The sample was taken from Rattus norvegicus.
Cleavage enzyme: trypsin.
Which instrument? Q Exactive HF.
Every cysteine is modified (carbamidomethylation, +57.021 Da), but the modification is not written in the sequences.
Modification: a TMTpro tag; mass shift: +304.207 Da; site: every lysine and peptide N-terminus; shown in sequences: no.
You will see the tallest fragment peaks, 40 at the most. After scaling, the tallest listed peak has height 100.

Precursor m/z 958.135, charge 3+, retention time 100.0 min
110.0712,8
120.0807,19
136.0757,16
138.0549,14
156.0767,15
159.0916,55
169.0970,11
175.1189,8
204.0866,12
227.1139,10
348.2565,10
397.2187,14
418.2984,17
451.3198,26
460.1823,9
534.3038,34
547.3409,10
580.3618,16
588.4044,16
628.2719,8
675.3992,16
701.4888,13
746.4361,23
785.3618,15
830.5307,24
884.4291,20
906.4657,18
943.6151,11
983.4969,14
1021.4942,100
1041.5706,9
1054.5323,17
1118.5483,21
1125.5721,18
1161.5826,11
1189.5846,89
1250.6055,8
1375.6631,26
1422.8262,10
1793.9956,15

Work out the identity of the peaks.
110.0712 = imm(H) | 156.0767 = y(1) | 159.0916 = imm(W) | 169.0970 = internal PA | 227.1139 = y(2) | 397.2187 = y(4) | 418.2984 = b(1) | 460.1823 = internal WSAD | 547.3409 = b(2) | 628.2719 = internal PAWSAD | 675.3992 = b(3) | 746.4361 = b(4) | 785.3618 = y(7) | 884.4291 = y(8) | 906.4657 = b(5) | 983.4969 = y(9) | 1021.4942 = b(6) | 1054.5323 = y(10) | 1118.5483 = b(7) | 1125.5721 = y(11) | 1161.5826 = a(8) | 1189.5846 = b(8) | 1375.6631 = b(9)

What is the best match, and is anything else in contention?
IEQACDPAWSADVAAVVMQEGLAH (very high, 99%)

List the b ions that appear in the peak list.
b1, b2, b3, b4, b5, b6, b7, b8 and b9.

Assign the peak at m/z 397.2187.
Identity of m/z 397.2187: y(4) - the last 4 residues (GLAH), charge 1+.

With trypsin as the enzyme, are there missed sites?
Zero missed sites.

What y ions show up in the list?
y1, y2, y4, y7, y8, y9, y10 and y11.